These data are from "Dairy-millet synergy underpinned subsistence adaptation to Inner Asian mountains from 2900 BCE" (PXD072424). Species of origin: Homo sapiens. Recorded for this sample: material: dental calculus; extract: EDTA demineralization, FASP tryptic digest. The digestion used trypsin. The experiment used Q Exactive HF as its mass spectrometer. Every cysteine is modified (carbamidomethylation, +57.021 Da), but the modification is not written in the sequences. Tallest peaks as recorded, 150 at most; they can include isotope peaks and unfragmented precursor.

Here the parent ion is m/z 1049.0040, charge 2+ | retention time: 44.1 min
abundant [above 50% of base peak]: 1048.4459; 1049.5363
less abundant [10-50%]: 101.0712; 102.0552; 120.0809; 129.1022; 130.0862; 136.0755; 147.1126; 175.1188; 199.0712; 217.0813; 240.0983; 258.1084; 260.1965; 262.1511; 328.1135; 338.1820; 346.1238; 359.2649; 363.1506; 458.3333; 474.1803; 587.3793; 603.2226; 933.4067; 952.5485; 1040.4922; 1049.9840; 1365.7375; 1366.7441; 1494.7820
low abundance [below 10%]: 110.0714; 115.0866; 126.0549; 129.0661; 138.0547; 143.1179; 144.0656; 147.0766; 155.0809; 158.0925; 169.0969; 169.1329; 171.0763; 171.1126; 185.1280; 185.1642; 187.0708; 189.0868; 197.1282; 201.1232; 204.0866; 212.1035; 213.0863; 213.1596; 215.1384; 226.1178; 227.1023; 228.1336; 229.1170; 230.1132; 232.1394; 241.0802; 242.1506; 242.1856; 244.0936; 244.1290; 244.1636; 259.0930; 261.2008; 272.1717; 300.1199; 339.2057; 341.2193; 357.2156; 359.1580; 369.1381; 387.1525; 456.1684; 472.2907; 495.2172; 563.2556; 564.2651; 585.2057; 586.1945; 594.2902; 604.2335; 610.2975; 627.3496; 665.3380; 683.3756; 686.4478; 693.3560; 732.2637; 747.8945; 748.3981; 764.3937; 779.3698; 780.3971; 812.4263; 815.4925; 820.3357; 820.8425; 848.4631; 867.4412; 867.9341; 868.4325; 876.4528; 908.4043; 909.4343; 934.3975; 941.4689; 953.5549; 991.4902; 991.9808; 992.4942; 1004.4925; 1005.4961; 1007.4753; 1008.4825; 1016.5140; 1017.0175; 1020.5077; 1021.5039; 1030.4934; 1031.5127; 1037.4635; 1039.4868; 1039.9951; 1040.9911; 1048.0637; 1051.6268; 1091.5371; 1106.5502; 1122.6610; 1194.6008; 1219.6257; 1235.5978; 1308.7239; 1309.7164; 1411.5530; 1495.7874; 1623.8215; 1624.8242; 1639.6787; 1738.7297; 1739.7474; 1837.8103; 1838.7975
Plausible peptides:
1. N[Deamidated]TEQEEGGEAVHEVEVVIK [near certain]
PTMs: deamidation on N1
Mass error: +1.2 ppm
Backbone bonds with an ion: 17 of 18
Protein: Coagulation factor X (F10, P00742)
Position in protein: 292-310
Species: Homo sapiens
Ion assignments:
147.1126,y1
260.1965,y2
359.2649,y3
458.3333,y4
587.3793,y5
686.4478,y6
815.4925,y7
952.5485,y8
1051.6268,y9
1122.6610,y10
1308.7239,y12
1365.7375,y13
683.3756,y13++
1494.7820,y14
747.8945,y14++
1623.8215,y15
812.4263,y15++
876.4528,y16++
991.4902,y18++
217.0813,b2
346.1238,b3
474.1803,b4
603.2226,b5
732.2637,b6
1411.5530,b13
1639.6787,b15
820.3357,b15++
1738.7297,b16
1837.8103,b17
129.1022,y1-H2O
130.0862,y1-NH3
242.1856,y2-H2O
867.4412,y16-H2O++
867.9341,y16-NH3++
199.0712,b2-H2O
328.1135,b3-H2O
456.1684,b4-H2O
585.2057,b5-H2O
586.1945,b5-NH3
189.0868,a2
1039.9951,p-H2O++
143.1179,int(AV-CO)
171.1126,int(AV)
185.1642,int(VI-CO)
187.0708,int(EG)
201.1232,int(EV-CO)
213.1596,int(VI)
229.1170,int(EV)
230.1132,int(EQ-CO)
240.0983,int(EQ-H2O)
241.0802,int(EE-H2O)
244.0936,int(EGG)
258.1084,int(EQ)
259.0930,int(EE)
359.1580,int(TEQ)
369.1381,int(EQE-H2O)
387.1525,int(EQE)
495.2172,int(HEVE)
101.0712,Q immonium
102.0552,E immonium
110.0714,H immonium
261.2008,y2 isotope
748.3981,y14++ isotope
820.8425,b15++ isotope
868.4325,y16-NH3++ isotope
953.5549,y8 isotope
1040.4922,p-H2O++ isotope
1040.9911,p-H2O++ 2nd isotope
1309.7164,y12 isotope
1366.7441,y13 isotope
1495.7874,y14 isotope
1624.8242,y15 isotope
1739.7474,b16 isotope